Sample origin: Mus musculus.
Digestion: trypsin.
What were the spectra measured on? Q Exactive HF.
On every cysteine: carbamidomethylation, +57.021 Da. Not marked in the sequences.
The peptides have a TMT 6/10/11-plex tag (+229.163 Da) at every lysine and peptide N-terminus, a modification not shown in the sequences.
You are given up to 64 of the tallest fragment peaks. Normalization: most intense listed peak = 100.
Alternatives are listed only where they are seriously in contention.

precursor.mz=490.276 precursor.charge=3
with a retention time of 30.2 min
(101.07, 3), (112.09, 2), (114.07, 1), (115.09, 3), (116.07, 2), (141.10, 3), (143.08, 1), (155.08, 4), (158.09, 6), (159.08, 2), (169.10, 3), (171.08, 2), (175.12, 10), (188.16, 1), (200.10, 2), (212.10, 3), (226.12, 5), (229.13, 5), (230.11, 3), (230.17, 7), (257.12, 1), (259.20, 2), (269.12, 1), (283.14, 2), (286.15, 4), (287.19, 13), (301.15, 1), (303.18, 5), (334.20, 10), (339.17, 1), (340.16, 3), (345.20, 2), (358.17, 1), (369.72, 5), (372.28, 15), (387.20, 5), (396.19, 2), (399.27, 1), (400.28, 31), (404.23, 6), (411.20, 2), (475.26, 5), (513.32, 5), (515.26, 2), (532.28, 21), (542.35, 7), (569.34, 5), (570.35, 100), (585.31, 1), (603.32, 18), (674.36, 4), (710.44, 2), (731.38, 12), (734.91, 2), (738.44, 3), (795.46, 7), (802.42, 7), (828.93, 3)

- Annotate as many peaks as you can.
  570.35 = b4, 400.28 = b2, 532.28 = y6, 603.32 = y7, 372.28 = a2, 287.19 = b1, 731.38 = y9, 175.12 = y1, 795.46 = b7, 802.42 = y10, 230.17 = tag ion, 542.35 = a4, 158.09 = y1-NH3, 404.23 = y4, 387.20 = y4-NH3, 303.18 = y3, 226.12 = internal GPA, 475.26 = y5, 513.32 = b3, 229.13 = y2-NH3, 155.08 = internal GP, 286.15 = y3-NH3, 674.36 = y8, 115.09 = internal AA-CO, 141.10 = internal PA-CO, 230.11 = internal GAT, 738.44 = b6, 169.10 = internal PA, 212.10 = internal GAT-H2O, 710.44 = a6, 259.20 = a1, 200.10 = internal AGA, 171.08 = internal P(+15.99)G, 283.14 = internal GPAG, 734.91 = parent++, 112.09 = imm. R-NH3, 396.19 = internal P(+15.99)GPAG, 159.08 = internal TG, 515.26 = y6-NH3, 339.17 = internal P(+15.99)GPA, 257.12 = internal GAAG, 143.08 = internal AA, 585.31 = y7-H2O, 301.15 = internal AGAT

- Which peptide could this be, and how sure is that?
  {"GIP(+15.99)GPAGAAGATGAR": "90%"}

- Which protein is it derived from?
  Collagen alpha-2(I) chain (Col1a2, Q01149), residues 334 to 348.

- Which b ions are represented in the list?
  b1, b2, b3, b4, b6 and b7.